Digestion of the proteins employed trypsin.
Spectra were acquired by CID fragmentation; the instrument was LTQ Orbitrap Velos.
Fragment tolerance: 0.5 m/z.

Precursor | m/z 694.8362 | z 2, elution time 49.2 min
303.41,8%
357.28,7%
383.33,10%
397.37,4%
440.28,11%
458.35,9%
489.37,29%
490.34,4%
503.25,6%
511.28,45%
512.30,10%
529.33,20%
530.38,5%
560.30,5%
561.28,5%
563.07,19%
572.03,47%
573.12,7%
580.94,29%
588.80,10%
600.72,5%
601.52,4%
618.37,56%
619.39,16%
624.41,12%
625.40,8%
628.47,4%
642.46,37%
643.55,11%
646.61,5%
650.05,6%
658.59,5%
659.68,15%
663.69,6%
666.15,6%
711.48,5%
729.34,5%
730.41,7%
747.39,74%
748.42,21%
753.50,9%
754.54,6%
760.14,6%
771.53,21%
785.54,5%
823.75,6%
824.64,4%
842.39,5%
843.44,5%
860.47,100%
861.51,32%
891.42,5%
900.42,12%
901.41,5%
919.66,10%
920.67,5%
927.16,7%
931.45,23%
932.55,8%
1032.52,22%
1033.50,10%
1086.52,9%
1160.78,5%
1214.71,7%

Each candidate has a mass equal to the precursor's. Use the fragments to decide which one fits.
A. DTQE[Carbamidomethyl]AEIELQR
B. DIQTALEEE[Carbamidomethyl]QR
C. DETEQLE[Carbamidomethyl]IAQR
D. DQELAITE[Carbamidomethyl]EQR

Candidate B.

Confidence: probable, 90%
Fragment matches: 303.41 y2, 489.37 y3, 618.37 y4, 747.39 y5, 860.47 y6, 931.45 y7, 1032.52 y8, 580.94 y9++, 357.28 b3, 458.35 b4, 529.33 b5, 642.46 b6, 771.53 b7, 900.42 b8, 1086.52 b9, 1214.71 b10, 729.34 y5-H2O, 730.41 y5-NH3, 842.39 y6-H2O, 843.44 y6-NH3, 572.03 y9-H2O++, 440.28 b4-H2O, 511.28 b5-H2O, 624.41 b6-H2O, 753.50 b7-H2O, 490.34 y3 M+1, 530.38 b5 M+1, 619.39 y4 M+1, 643.55 b6 M+1, 748.42 y5 M+1, 861.51 y6 M+1, 901.41 b8 M+1, 932.55 y7 M+1, 1033.50 y8 M+1